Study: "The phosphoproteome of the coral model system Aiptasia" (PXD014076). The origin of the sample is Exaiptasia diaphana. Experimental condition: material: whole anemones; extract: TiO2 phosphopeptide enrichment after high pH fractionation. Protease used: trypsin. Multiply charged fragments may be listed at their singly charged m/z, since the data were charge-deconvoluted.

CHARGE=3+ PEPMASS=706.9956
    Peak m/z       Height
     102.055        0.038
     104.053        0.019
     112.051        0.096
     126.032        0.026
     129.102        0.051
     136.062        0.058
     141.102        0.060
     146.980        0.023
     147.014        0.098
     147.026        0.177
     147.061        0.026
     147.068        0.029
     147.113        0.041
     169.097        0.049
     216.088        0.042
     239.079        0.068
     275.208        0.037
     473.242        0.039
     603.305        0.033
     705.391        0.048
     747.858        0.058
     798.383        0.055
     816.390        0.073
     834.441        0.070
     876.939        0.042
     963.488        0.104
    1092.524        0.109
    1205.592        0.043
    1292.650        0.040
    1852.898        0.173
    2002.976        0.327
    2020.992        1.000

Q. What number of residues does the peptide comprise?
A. It contains 19 residues.

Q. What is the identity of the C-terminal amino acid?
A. Lysine (K)

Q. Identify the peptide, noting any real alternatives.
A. S[Phospho]VTGTVAMSLEEEAEMVKK, 0.90

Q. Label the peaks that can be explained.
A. 147.113 (y1), 275.208 (y2), 705.391 (y6), 834.441 (y7), 963.488 (y8), 1092.524 (y9), 1205.592 (y10), 603.305 (y10(2+)), 1292.650 (y11), 747.858 (y13(2+)), 1852.898 (y17), 129.102 (y1-H2O), 473.242 (y8-H2O(2+)), 169.097 (b2-H3PO4), 816.390 (b9-H3PO4), 239.079 (a2), 102.055 (immonium E), 104.053 (immonium M)

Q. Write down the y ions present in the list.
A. y1, y2, y6, y7, y8, y9, y10, y11, y13 and y17.

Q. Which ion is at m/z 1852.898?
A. At m/z 1852.898: y17, corresponding to the last 17 residues (TGTVAMSLEEEAEMVKK), charge 1+.